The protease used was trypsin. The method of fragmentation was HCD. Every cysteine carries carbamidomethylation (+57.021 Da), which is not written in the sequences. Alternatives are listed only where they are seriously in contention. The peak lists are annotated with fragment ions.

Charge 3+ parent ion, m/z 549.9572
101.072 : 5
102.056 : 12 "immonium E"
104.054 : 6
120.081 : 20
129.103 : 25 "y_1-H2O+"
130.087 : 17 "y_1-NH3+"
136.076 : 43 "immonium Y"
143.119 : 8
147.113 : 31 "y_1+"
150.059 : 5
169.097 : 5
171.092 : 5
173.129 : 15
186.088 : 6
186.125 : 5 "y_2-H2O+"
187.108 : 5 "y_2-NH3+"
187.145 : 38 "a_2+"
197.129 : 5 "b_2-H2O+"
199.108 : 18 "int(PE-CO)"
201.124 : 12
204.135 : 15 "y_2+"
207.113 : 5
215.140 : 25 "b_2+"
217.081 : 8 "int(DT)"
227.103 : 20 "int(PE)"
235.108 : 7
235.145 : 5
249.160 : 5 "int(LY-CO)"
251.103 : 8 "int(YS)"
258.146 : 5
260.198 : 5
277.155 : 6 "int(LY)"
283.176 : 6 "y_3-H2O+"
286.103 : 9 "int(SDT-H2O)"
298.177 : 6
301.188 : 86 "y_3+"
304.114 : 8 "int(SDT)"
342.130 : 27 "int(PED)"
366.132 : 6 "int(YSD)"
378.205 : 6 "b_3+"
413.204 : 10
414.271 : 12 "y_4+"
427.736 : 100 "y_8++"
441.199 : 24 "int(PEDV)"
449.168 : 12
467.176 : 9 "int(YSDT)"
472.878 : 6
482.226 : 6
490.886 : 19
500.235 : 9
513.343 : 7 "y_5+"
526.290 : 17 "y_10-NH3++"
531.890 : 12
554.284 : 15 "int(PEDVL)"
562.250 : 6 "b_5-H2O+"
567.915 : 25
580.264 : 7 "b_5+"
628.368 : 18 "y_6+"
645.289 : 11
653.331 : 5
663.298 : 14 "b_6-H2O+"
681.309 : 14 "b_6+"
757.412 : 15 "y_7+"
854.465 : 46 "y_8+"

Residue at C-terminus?
The residue is lysine (K).

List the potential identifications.
TLYSDTIPEDVLPGK [0.99]

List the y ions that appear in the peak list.
y1, y2, y3, y4, y5, y6, y7 and y8.